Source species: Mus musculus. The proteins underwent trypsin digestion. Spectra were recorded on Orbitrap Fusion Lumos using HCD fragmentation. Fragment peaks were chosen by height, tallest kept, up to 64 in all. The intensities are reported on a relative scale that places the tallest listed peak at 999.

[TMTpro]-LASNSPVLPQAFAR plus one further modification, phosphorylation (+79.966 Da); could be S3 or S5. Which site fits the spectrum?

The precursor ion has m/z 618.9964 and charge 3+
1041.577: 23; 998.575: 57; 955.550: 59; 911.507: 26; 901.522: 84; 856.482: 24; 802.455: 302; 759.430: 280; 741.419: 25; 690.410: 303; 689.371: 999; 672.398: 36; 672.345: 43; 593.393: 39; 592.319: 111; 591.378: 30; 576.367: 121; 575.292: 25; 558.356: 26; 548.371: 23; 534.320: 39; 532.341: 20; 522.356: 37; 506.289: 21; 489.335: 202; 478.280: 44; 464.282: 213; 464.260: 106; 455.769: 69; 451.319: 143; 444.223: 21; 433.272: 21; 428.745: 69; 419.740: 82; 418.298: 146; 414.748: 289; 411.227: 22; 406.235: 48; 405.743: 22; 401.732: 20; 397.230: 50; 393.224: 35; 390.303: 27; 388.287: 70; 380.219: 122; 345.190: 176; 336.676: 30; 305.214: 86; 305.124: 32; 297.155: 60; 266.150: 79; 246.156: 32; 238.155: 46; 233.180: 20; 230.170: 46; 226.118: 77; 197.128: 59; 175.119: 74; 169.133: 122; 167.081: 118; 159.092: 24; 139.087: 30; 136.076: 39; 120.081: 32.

The site is S5, that is, [TMTpro]-LASNS[Phospho]PVLPQAFAR. The fragment evidence, b3 at 576.367 and b4 at 690.410, agrees with S5 but not with S3.

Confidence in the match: confident
Ion assignments: 689.37 = y6, 690.41 = b4, 802.46 = y7, 759.43 = b5-H3PO4, 489.34 = b2, 345.19 = y6 2+, 418.30 = b1, 169.13 = int PV-CO, 576.37 = b3, 592.32 = y5, 464.26 = y4, 305.21 = intact tag, 901.52 = y8, 226.12 = int PQ, 175.12 = y1, 297.16 = int PQA, 955.55 = b7-H3PO4, 197.13 = int PV, 998.58 = y9, 672.35 = y6-NH3, 672.40 = b4-H2O, 393.22 = y3, 120.08 = F immonium, 246.16 = y2, 336.68 = y6-NH3 2+, 390.30 = a1, 558.36 = b3-H2O, 575.29 = y5-NH3, 856.48 = b6-H3PO4, 548.37 = a3, 444.22 = int PQAF, 401.73 = y7 2+